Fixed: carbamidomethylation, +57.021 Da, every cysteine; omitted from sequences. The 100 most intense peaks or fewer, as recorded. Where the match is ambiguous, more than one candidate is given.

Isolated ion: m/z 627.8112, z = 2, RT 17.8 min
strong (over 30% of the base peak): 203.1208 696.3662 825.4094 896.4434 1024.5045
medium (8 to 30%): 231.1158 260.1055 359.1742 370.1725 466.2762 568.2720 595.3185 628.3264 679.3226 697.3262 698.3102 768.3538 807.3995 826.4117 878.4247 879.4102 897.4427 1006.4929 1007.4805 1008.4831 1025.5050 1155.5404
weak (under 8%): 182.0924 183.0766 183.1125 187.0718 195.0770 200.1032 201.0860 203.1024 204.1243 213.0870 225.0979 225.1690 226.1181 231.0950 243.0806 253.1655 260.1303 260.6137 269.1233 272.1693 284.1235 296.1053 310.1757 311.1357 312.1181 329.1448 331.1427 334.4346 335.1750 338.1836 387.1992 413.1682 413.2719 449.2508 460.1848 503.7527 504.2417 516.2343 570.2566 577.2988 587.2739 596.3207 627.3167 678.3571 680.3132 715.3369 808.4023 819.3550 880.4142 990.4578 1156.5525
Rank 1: VMQAETERYK, 0.99
Chemical formula: C53H87N15O18S
Calculated mass: 1253.6074 Da
Precursor error: +0.3 ppm
Explained intensity: 78%
Cleavages seen: 8 of 9
Protein: Uncharacterized protein (LMXM_36_5340, E9ATW8)
Protein's organism: Leishmania mexicana
Stretches of unproven order: Y9-K10
Fragment ions:
310.1757 y_2+
466.2762 y_3+
595.3185 y_4+
696.3662 y_5+
825.4094 y_6+
896.4434 y_7+
1024.5045 y_8+
1155.5404 y_9+
231.1158 b_2+
359.1742 b_3+
449.2508 y_3-NH3+
678.3571 y_5-H2O+
807.3995 y_6-H2O+
1006.4929 y_8-H2O+
1007.4805 y_8-NH3+
503.7527 y_8-H2O++
504.2417 y_8-NH3++
203.1208 a_2+
183.0766 AE-H2O internal
200.1032 QA internal
201.0860 AE internal
203.1024 ET-CO internal
213.0870 ET-H2O internal
231.0950 ET internal
260.1055 MQ internal
311.1357 QAE-H2O internal
329.1448 QAE internal
331.1427 MQA internal
387.1992 TER internal
460.1848 MQAE internal
204.1243 a_2+ 13C
596.3207 y_4+ 13C
808.4023 y_6-H2O+ 13C
826.4117 y_6+ 13C
897.4427 y_7+ 13C
1008.4831 y_8-NH3+ 13C
1025.5050 y_8+ 13C
1156.5525 y_9+ 13C

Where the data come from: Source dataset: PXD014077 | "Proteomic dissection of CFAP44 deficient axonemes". The sample originates from Leishmania mexicana MHOM/GT/2001/U1103. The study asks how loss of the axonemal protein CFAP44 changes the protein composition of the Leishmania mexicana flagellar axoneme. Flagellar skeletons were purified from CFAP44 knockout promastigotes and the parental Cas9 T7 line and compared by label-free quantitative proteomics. Sample conditions: strain: MHOM/GT/2001/U1103 Cas9 T7; material: flagellar skeletons (axonemes) of promastigotes; genotype: parental (Cas9 T7); extract: detergent- and salt-insoluble flagellar skeleton fraction. The protein sample was treated with trypsin for digestion. Acquisition details: instrument Q Exactive, fragmentation HCD.